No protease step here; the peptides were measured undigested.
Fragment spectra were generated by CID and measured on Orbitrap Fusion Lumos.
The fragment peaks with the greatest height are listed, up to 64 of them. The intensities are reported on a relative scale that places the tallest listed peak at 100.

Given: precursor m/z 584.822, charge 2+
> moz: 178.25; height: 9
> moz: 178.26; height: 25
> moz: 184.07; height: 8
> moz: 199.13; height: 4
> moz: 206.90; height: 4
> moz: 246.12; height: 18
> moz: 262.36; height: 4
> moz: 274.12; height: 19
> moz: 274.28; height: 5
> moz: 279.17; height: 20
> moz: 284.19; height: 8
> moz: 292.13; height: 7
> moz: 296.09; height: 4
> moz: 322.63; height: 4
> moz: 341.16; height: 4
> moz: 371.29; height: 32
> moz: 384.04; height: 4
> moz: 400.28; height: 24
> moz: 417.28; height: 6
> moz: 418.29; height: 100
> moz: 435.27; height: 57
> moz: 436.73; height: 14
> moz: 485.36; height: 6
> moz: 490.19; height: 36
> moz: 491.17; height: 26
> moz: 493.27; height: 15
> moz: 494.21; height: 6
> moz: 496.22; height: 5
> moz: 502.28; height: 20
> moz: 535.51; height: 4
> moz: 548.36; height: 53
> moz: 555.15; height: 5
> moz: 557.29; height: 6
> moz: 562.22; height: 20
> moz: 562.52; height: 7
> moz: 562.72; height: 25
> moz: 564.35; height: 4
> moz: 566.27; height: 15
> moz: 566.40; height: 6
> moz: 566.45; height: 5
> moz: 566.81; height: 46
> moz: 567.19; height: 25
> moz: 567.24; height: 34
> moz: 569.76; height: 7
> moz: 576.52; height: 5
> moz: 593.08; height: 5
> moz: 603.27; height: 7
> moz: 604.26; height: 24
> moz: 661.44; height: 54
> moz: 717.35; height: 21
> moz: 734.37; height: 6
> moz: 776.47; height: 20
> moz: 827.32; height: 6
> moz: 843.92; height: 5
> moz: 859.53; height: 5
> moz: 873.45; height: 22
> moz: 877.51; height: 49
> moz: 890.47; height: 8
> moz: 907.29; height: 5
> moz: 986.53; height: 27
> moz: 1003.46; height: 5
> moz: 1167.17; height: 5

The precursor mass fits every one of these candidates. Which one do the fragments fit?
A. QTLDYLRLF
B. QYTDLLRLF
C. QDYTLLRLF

Candidate B: QYTDLLRLF. Number of matched b and y ions: 6 for A, 10 for B and 7 for C.

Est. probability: 99%
Annotated peaks: y3 at 435.27, y5 at 661.44, y4 at 548.36, y7 at 877.51, b4-H2O at 490.19, b8-NH3 at 986.53, b4-NH3 at 491.17, b5-NH3 at 604.26, b7-NH3 at 873.45, b6-NH3 at 717.35, y2 at 279.17, y6 at 776.47, b8^2 at 502.28, b2-H2O at 274.12, b8-H2O^2 at 493.27, b7-H2O^2 at 436.73, b7 at 890.47, b5-H2O at 603.27, b2 at 292.13, b6 at 734.37